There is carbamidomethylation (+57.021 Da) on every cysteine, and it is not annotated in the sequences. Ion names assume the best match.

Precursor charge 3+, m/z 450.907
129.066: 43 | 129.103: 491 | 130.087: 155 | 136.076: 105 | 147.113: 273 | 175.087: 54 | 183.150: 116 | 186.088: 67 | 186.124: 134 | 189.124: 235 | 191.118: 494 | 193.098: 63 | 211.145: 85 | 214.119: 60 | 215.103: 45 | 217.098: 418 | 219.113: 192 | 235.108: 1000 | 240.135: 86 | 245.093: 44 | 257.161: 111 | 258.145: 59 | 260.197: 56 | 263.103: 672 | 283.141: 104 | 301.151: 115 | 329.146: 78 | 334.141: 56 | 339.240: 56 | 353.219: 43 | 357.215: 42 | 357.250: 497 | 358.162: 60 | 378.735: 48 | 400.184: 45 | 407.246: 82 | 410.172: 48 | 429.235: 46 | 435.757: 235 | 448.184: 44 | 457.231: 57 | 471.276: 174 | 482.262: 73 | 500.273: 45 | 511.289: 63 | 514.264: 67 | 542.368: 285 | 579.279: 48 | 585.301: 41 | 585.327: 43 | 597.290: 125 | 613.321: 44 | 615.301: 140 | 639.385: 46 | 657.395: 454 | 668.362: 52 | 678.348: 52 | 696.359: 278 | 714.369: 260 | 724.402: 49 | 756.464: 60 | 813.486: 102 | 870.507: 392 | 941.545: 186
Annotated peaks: 129.066 -> internal AG, 129.103 -> y1-H2O, 130.087 -> y1-NH3, 147.113 -> y1, 183.150 -> internal PI-CO, 186.088 -> internal AGG, 186.124 -> internal GK, 191.118 -> internal FA-CO, 211.145 -> internal PI, 214.119 -> internal GGV, 215.103 -> internal VD, 219.113 -> internal FA, 235.108 -> a2, 245.093 -> b2-H2O, 260.197 -> y2, 263.103 -> b2, 301.151 -> internal DGK, 329.146 -> internal GGVD, 334.141 -> internal DFA, 339.240 -> y3-H2O, 357.250 -> y3, 378.735 -> y7++, 407.246 -> y8++, 410.172 -> b3, 435.757 -> y9++, 471.276 -> y10++, 542.368 -> y5, 639.385 -> y6-H2O, 657.395 -> y6, 756.464 -> y7, 813.486 -> y8, 870.507 -> y9, 941.545 -> y10
Best candidate: FDFAGGVDGKPIK - 99%
Modified residues: none | Chemical formula: C63H95N15O18 | Theoretical neutral mass: 1349.6980 Da | Intensity explained: 70% | Bond coverage: 10 of 12 | Residues whose order the peaks leave open: F1-D2, G9-K10

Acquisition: The study covers Sulfurospirillum multivorans and Sulfurospirillum cavolei NBRC 109482. Experimental condition: material: cells; extract: crude extract, short SDS gel cleanup. Proteins were subjected to digestion with trypsin. Acquisition details: instrument Orbitrap Fusion, fragmentation HCD.